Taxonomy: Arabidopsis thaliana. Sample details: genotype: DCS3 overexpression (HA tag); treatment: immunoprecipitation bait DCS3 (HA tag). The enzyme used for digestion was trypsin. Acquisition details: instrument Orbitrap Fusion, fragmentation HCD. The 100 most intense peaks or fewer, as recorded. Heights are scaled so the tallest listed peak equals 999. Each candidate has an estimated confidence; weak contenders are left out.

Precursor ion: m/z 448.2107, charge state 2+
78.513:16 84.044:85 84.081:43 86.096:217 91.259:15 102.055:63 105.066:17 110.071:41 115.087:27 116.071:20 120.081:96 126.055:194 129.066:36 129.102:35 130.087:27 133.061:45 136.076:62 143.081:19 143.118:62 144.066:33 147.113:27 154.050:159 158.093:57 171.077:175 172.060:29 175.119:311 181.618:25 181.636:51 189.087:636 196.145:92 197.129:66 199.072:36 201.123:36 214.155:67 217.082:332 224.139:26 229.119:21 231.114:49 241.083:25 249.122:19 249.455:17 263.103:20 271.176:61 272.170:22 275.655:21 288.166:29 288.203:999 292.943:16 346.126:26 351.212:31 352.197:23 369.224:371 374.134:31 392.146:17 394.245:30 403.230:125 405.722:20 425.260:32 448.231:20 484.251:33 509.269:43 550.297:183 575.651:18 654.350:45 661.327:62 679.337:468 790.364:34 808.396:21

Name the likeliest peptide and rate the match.
1) SEEFDIR | confident, 98%

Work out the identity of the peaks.
288.203 -> y2 | 189.087 -> a2 | 679.337 -> y5 | 217.082 -> b2 | 175.119 -> y1 | 86.096 -> imm(L/I) | 550.297 -> y4 | 403.230 -> y3 | 120.081 -> imm(F) | 84.044 -> imm(E-H2O) | 102.055 -> imm(E) | 661.327 -> y5-H2O | 271.176 -> y2-NH3 | 158.093 -> y1-NH3 | 199.072 -> b2-H2O | 201.123 -> internal DI-CO | 790.364 -> y6-H2O | 374.134 -> internal EFD-H2O | 346.126 -> b3 | 275.655 -> y4²⁺ | 229.119 -> internal DI | 808.396 -> y6 | 263.103 -> internal FD | 392.146 -> internal EFD